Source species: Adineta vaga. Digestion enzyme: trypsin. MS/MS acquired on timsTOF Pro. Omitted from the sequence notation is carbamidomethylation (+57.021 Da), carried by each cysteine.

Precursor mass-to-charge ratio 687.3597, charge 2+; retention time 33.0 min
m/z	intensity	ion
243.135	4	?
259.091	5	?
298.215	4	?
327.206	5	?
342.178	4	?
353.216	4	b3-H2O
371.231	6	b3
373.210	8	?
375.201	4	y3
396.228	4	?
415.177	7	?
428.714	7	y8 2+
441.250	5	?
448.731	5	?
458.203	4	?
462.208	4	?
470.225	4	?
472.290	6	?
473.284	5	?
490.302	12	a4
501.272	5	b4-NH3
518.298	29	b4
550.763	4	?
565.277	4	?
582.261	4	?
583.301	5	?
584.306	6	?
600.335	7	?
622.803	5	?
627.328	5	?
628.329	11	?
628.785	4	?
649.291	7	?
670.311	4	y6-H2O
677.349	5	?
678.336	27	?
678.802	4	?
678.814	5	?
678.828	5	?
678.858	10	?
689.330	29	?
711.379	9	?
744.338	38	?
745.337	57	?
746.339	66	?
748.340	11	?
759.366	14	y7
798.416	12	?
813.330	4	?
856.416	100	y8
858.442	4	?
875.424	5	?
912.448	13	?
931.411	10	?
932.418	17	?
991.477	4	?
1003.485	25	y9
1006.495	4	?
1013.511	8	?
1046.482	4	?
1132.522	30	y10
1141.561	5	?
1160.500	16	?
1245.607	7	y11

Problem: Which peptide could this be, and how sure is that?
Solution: KIEFPAPSEEAR, 99%
Apparently also in the isolation window: VINNWPCNPEK [z=2] - b3 327.206, y3 373.210, b4 441.250, b5 627.328, y6 744.338